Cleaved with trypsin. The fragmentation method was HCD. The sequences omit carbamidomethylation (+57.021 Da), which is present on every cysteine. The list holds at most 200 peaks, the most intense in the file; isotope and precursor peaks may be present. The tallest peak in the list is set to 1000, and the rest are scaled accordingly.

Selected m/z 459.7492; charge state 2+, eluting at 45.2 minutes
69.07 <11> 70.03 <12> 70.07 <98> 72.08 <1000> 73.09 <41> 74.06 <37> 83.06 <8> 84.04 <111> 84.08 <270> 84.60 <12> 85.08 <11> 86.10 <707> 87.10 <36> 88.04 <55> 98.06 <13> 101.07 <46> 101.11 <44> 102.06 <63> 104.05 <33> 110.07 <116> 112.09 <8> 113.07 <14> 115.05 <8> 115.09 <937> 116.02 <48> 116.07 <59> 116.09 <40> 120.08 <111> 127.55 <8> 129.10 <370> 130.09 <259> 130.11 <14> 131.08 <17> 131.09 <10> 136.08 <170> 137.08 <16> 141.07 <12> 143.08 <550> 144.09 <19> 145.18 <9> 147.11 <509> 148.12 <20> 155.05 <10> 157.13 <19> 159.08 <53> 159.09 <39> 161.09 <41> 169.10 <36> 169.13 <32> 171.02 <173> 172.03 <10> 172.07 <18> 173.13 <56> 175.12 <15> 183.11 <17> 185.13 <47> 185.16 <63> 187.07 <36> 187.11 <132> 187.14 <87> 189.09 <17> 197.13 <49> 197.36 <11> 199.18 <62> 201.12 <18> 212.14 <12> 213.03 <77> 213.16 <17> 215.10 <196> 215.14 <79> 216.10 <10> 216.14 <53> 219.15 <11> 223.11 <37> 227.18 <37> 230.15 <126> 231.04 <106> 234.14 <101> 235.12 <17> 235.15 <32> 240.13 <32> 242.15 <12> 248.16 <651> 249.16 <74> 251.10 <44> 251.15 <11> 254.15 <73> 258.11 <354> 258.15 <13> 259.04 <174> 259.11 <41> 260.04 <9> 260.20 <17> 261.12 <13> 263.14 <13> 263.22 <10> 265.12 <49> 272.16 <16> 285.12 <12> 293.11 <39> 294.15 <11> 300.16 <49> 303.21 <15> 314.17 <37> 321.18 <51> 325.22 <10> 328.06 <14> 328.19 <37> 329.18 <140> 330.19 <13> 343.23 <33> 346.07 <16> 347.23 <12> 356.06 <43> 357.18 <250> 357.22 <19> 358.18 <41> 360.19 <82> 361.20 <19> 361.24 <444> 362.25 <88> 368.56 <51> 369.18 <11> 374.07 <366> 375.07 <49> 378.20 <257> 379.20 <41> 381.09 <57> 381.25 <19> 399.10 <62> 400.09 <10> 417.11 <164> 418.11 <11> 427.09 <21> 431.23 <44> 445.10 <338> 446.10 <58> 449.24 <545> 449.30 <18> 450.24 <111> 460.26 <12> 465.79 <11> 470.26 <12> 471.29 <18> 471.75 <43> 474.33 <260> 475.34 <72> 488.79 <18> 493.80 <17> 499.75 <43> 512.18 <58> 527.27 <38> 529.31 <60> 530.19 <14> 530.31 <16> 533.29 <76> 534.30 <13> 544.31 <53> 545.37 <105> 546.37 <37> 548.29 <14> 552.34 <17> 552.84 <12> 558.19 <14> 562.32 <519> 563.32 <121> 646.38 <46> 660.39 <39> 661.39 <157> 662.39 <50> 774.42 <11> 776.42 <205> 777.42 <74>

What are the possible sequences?
(+43.01)-VDVIAGSSK
Certainty: firm

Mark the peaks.
Imm-V = 72.08, Imm-V iso1 = 73.09, Imm-K-NH3 = 84.08, Imm-K-NH3 iso1 = 85.08, Imm-L/I = 86.10, Imm-L/I iso1 = 87.10, Imm-D = 88.04, Imm-K = 101.11, a1 = 115.09, a1 iso1 = 116.09, y1-H2O = 129.10, y1-NH3 = 130.09, y1-H2O iso1 = 130.11, y1-NH3 iso1 = 131.09, b1 = 143.08, b1 iso1 = 144.09, y1 = 147.11, y1 iso1 = 148.12, internal IA-CO = 157.13, internal IA = 185.13, internal VI-CO = 185.16, internal DV-CO = 187.11, internal VI = 213.16, internal DV = 215.10, y2-H2O = 216.14, y2 = 234.14, y2 iso1 = 235.15, internal IAG = 242.15, b2 = 258.11, b2 iso1 = 259.11, y3 = 321.18, internal DVI = 328.19, a3 = 329.18, a3 iso1 = 330.19, b3 = 357.18, b3 iso1 = 358.18, y4-H2O = 360.19, y4 = 378.20, y4 iso1 = 379.20, y5-H2O = 431.23, y5 = 449.24, y5 iso1 = 450.24, b4 = 470.26, y6-H2O = 544.31, y6 = 562.32, y6 iso1 = 563.32, y7 = 661.39, y7 iso1 = 662.39, y8 = 776.42, y8 iso1 = 777.42